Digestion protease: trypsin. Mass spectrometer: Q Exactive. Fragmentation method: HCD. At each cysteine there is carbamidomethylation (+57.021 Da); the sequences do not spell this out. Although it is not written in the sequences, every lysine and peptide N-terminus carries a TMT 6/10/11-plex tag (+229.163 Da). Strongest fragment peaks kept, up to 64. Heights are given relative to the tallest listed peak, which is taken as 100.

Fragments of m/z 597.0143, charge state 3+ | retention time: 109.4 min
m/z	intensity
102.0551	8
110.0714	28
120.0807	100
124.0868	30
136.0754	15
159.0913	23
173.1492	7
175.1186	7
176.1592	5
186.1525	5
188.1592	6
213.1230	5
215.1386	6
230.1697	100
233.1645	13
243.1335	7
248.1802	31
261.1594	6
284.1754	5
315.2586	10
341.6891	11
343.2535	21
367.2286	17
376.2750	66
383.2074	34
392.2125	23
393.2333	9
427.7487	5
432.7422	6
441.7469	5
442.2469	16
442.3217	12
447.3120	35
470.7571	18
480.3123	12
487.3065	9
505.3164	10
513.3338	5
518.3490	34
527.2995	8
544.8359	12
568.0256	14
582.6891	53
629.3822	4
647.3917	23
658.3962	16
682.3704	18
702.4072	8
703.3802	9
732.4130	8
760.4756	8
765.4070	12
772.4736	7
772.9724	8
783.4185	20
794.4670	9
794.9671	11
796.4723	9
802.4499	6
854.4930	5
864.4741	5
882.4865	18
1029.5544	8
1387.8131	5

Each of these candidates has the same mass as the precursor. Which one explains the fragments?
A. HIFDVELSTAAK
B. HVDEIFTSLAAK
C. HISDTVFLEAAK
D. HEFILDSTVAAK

Option: C; peptide: HISDTVFLEAAK. Series b and y, matched ions: 5 for A, 4 for B, 15 for C and 5 for D.

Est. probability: 99%
Peak labels:
E immonium 102.0551
H immonium 110.0714
F immonium 120.0807
int(LE-28) 215.1386
intact tag 230.1697
int(FL-28) 233.1645
int(LE) 243.1335
int(FL) 261.1594
b3^2+ 284.1754
b4^2+ 341.6891
b1 367.2286
y1 376.2750
b5-18^2+ 383.2074
b5^2+ 392.2125
b6-18^2+ 432.7422
b6^2+ 441.7469
y2 447.3120
b2 480.3123
y3 518.3490
y4-18 629.3822
y4 647.3917
b4 682.3704
y5 760.4756
b5-18 765.4070
b5 783.4185
a6 854.4930
b6-18 864.4741
b6 882.4865
b7 1029.5544